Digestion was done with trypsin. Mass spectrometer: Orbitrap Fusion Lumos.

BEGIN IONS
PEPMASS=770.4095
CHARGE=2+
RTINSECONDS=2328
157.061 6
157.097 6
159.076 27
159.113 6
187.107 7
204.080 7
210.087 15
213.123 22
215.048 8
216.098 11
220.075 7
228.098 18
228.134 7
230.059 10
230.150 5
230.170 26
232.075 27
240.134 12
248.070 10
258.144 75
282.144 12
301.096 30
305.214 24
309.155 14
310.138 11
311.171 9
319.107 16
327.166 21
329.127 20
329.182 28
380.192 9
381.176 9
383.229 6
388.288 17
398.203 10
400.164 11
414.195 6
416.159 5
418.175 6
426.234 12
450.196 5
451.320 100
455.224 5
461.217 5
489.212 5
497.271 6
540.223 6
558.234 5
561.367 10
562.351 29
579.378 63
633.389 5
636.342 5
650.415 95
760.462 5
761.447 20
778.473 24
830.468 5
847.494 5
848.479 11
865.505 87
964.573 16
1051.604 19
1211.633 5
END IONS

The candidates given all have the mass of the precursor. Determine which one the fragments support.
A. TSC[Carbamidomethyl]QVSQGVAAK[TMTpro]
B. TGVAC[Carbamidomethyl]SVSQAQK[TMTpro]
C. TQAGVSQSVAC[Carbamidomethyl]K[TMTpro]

The peptide is TGVAC[Carbamidomethyl]SVSQAQK[TMTpro] (B).

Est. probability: 0.99
Fragment assignments:
m/z 157.097: int GV
m/z 159.076: b(2)+
m/z 159.113: int SV-CO
m/z 187.107: int SV
m/z 204.080: int AC[Carbamidomethyl]-CO
m/z 216.098: int SQ
m/z 220.075: int C[Carbamidomethyl]S-CO
m/z 228.134: int GVA
m/z 230.059: int C[Carbamidomethyl]S-H2O
m/z 230.150: a(3)+
m/z 232.075: int AC[Carbamidomethyl]
m/z 240.134: b(3)-H2O+
m/z 248.070: int C[Carbamidomethyl]S
m/z 258.144: b(3)+
m/z 301.096: int AC[Carbamidomethyl]S-H2O
m/z 305.214: tag ion
m/z 311.171: b(4)-H2O+
m/z 319.107: int AC[Carbamidomethyl]S
m/z 329.182: b(4)+
m/z 418.175: int VAC[Carbamidomethyl]S
m/z 451.320: y(1)+
m/z 461.217: a(5)+
m/z 489.212: b(5)+
m/z 558.234: b(6)-H2O+
m/z 561.367: y(2)-H2O+
m/z 562.351: y(2)-NH3+
m/z 579.378: y(2)+
m/z 633.389: y(3)-NH3+
m/z 650.415: y(3)+
m/z 760.462: y(4)-H2O+
m/z 761.447: y(4)-NH3+
m/z 778.473: y(4)+
m/z 847.494: y(5)-H2O+
m/z 848.479: y(5)-NH3+
m/z 865.505: y(5)+
m/z 964.573: y(6)+
m/z 1051.604: y(7)+
m/z 1211.633: y(8)+